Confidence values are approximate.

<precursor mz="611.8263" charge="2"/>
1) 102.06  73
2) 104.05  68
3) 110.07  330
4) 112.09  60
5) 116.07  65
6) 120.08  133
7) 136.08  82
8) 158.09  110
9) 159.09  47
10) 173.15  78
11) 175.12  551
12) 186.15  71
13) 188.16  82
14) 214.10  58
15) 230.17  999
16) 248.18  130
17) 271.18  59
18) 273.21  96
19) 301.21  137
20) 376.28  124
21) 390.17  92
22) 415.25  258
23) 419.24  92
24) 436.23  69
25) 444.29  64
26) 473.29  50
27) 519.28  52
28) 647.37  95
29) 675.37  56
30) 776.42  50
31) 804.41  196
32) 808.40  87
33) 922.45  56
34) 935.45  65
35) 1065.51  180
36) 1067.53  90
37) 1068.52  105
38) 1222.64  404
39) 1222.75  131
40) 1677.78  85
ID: [+229.1629]-ANPYEMIR
Conf.: firm
Elemental formula: C51[13C]4H88N13[15N]O15S; Calculated mass: 1221.6379 Da; Precursor mass error: +0.1 ppm; Matched intensity: 58%; Cleavages seen: 6 of 7; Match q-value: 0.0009; Protein match: Cap-specific mRNA (nucleoside-2'-O-)-methyltransferase 1 (CMTR1, Q8N1G2); Taxon: Homo sapiens; Precursor neutral mass: 1221.638 Da; Residues whose order the peaks leave open: P3-Y4
Peaks accounted for: y1 +R (175.12) | y3 +MI (419.24) | y6 +PYE (808.40) | y7 +N (922.45) | b1 +[+229.1629]-A (301.21) | b2 +N (415.25) | b4 +PY (675.37) | b5 +E (804.41) | b6 +M (935.45) | y1-NH3 (158.09) | y2-NH3 (271.18) | a1 (273.21) | a4 (647.37) | a5 (776.42) | int. PYE (390.17) | imm E (102.06) | imm M (104.05) | imm R-NH3 (112.09) | imm Y (136.08) | intact tag (230.17)

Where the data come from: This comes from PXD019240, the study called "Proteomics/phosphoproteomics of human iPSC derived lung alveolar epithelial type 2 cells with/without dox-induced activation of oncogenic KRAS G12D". Source species: Homo sapiens. Sample conditions: strain: iPSC line with NKX2-1 GFP and SFTPC tdTomato reporters; material: iPSC-derived alveolar epithelial type 2 cells; genotype: doxycycline-inducible KRAS G12D in AAVS1; extract: whole proteome; tmt mix: doxycycline vs vehicle. Digest: trypsin. Spectra from Q Exactive HF-X. Multiply charged fragments may be listed at their singly charged m/z, since the data were charge-deconvoluted.